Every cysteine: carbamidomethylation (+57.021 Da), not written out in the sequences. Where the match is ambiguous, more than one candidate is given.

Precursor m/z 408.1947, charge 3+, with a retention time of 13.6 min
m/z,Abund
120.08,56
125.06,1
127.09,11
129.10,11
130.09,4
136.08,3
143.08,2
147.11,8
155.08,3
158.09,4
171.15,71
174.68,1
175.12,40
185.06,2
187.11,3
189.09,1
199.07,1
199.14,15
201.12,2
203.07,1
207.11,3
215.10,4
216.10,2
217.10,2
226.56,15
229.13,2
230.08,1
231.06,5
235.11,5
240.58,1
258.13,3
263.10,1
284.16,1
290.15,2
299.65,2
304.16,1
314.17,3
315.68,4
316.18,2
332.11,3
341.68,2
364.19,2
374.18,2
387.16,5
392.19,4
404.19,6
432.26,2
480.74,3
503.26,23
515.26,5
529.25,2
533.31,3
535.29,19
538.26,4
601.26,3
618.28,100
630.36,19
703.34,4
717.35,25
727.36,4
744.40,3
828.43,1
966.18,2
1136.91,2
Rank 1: FDDTNPTKER
Assignment confidence: near certain, 99%
Next best: nothing close
Modified residues: none
Formula: C51H79N15O20
Monoisotopic mass: 1221.5626 Da
Precursor error: -0.3 ppm
Intensity explained: 28%
Cleavages seen: 8 of 9
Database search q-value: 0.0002
Interpreted peaks: 120.08 (immonium F), 158.09 (y1-NH3), 175.12 (y1), 235.11 (a2), 263.10 (b2), 304.16 (y2), 315.68 (y5²⁺), 332.11 (internal DDT), 364.19 (y6-NH3²⁺), 432.26 (y3), 480.74 (y8²⁺), 529.25 (y9-H2O²⁺), 533.31 (y4), 538.26 (y9²⁺), 630.36 (y5), 744.40 (y6), 828.43 (y7-NH3)

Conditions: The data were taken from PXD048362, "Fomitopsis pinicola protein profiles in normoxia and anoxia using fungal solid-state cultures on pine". Biological source: Fomitopsis pinicola. Proteolysis was carried out with trypsin. Instrument of acquisition: Orbitrap Exploris 480.